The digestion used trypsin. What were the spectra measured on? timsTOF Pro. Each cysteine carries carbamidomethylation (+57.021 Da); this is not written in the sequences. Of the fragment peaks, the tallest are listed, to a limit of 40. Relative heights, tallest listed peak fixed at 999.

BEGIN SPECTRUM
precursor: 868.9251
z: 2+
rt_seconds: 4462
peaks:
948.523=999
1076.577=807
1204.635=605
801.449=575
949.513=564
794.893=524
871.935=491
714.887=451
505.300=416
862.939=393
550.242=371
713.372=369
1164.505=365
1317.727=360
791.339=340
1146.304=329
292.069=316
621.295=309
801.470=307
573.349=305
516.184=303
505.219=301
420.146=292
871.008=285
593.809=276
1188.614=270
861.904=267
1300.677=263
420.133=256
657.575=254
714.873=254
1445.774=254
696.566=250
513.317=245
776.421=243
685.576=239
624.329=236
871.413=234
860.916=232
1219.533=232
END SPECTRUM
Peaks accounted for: b3 420.133 | b4-NH3 516.184 | y4 573.349 | y11-NH3²⁺ 714.873 | y12-NH3²⁺ 794.893 | y6 801.449 | y7 948.523 | y8 1076.577 | b9 1164.505 | y9 1204.635 | y10 1317.727 | y11 1445.774
Ranked matches:
* MCQLQQFDLWVLR: 99%
Modified residues: only the fixed ones | Precursor mass error: -10.5 ppm | Peptide ends: one end was not made by the enzyme | Residues the ladder does not order: M1-C2, D8-L9, W10-R13